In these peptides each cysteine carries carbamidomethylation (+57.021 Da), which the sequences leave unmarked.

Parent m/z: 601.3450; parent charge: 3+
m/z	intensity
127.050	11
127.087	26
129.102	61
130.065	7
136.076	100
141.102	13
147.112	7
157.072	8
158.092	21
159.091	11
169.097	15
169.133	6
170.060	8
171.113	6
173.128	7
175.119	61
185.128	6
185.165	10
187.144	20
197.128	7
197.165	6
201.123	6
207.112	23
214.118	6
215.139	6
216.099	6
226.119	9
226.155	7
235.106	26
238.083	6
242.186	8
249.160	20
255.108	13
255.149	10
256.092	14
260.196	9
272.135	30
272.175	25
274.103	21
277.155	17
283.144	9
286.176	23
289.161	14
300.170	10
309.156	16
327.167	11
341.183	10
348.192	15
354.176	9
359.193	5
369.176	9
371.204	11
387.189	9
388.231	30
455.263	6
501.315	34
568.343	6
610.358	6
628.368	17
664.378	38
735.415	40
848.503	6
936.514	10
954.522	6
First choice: GDTIKLPAGTIAYLVNR
Estimated probability: 99%
Not ruled out: n/a
Modifications: none; Share of listed intensity explained: 69%; Bonds covered: 10 of 16; Neutral mass: 1801.013 Da; Stretches of unproven order: G1-T3, K5-L6, P7-T10
Assigned peaks:
imm. Y	136.076
internal PA-CO	141.102
y1-NH3	158.092
internal PA	169.097
y1	175.119
internal IA	185.128
internal TI-CO	187.144
internal TI-H2O	197.128
internal AY-CO	207.112
internal VN	214.118
internal TI	215.139
internal PAG	226.119
internal AY	235.106
internal IK	242.186
internal YL-CO	249.160
b3-H2O	256.092
y2-NH3	272.135
b3	274.103
internal YL	277.155
internal TIA	286.176
y2	289.161
internal PAGT	327.167
internal IAY	348.192
a4	359.193
b4-H2O	369.176
y3-NH3	371.204
b4	387.189
y3	388.231
y4	501.315
b6-H2O	610.358
b6	628.368
y5	664.378
y6	735.415
y7	848.503
b10-H2O	936.514
b10	954.522

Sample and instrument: Protease: trypsin. Fragmentation method: HCD.